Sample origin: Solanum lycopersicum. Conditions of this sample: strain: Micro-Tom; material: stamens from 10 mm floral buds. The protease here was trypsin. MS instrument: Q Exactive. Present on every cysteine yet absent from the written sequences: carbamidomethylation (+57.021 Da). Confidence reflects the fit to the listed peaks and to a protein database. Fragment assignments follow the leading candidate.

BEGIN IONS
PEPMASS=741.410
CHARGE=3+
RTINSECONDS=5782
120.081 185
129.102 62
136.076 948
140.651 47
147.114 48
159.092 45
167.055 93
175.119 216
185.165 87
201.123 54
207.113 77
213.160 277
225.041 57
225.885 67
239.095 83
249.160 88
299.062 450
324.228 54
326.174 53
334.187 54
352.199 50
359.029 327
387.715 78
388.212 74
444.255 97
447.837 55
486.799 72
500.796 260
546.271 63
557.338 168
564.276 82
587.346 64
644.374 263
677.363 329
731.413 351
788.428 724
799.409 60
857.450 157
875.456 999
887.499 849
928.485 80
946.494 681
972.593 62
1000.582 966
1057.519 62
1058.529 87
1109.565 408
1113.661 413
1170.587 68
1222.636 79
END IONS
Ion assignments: {"175.12": "y1 +R", "587.35": "y5", "644.37": "y6 +G", "731.41": "y7 +S", "788.43": "y8 +G", "875.46": "y9 +S", "946.49": "y10 +A", "1109.57": "y11 +Y", "1222.64": "y12 +L", "352.20": "b3 +LTH", "564.28": "b5 +PD", "677.36": "b6 +L", "387.72": "b7(2+) +P", "887.50": "b8 +L", "444.26": "b8(2+)", "1000.58": "b9 +I", "500.80": "b9(2+)", "1113.66": "b10 +L", "557.34": "b10(2+)", "857.45": "y9-H2O", "928.49": "y10-H2O", "334.19": "b3-H2O", "546.27": "b5-H2O", "972.59": "a9", "324.23": "int(LPL)", "326.17": "int(PDL)", "136.08": "imm(Y)"}
Candidate peptides: {"LTHPDLPLILYASGSGGLLER": "very strong"}
Modifications: none | Intensity explained: 77% | Cleavages seen: 14 of 20 | Organism: Solanum lycopersicum | Order not shown by the fragments: L1-H3, P4-D5, G17-E20